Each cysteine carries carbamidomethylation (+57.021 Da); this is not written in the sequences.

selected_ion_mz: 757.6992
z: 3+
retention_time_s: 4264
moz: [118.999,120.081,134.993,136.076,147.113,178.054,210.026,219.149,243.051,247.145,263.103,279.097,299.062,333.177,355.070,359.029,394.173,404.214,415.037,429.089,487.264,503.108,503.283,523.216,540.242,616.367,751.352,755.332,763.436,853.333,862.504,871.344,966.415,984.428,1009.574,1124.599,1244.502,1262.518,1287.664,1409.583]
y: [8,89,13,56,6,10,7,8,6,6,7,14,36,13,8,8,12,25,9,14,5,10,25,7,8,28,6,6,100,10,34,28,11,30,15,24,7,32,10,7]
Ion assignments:
  120.081 immonium F
  136.076 immonium Y
  147.113 y1
  219.149 internal FV-CO
  247.145 internal FV
  263.103 internal DF
  279.097 internal YD
  333.177 y3
  394.173 b5-NH3
  404.214 y4
  503.283 y5
  523.216 b6-NH3
  540.242 b6
  616.367 y6
  763.436 y7
  853.333 b9-H2O
  862.504 y8
  871.344 b9
  966.415 b10-H2O
  984.428 b10
  1009.574 y9
  1124.599 y10
  1244.502 b12-H2O
  1262.518 b12
  1287.664 y11
  1409.583 b13
Interpretation: QGPGAESEDLYDFVFIVAGEK (firm, 99%)
PTMs: none
Formula: C103H151N23O35
Theoretical neutral mass: 2270.0743 Da
Cleavages seen: 12 of 20
Observed mass: 2270.076 Da

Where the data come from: Sample: Homo sapiens. Sample details: strain: U2OS; material: cells; method: Q Exactive HF; fraction: F3. Proteolysis: trypsin. For these spectra the fragmentation method was HCD.